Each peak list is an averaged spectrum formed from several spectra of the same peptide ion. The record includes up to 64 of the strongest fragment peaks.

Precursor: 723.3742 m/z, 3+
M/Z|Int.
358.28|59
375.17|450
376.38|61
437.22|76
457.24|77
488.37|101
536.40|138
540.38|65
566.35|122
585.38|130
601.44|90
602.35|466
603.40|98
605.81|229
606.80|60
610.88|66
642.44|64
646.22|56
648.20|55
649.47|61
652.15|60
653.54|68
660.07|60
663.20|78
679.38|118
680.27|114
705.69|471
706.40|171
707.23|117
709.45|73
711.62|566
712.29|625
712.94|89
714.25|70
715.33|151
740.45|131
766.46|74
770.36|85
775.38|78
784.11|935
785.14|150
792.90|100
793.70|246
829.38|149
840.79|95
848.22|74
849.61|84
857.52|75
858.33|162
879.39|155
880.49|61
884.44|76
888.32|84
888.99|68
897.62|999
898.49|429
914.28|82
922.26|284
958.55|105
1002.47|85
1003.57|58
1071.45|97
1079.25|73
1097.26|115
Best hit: EPVEEEAISIIENININNK 99%
Theoretical neutral mass: 2167.1008 Da; Matched intensity: 47%; Bonds covered: 10 of 18
Annotation: 375.17 is y3, 437.22 is b4-H2O, 488.37 is y4, 536.40 is y9^2, 540.38 is b10-H2O^2, 602.35 is y5, 603.40 is y5 M+1, 605.81 is b11^2, 715.33 is y6, 784.11 is b14^2 or b7, 792.90 is y14^2, 829.38 is y7, 840.79 is b15^2, 857.52 is y15^2, 879.39 is b8-H2O, 880.49 is b8-H2O M+1, 897.62 is b16^2, 922.26 is y16^2, 958.55 is y8, 1002.47 is b18-H2O^2, 1071.45 is y9

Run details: Sample organism: Plasmodium falciparum. The fragmentation method was CID. Fragments were measured at unit resolution, so match them within 0.5 m/z.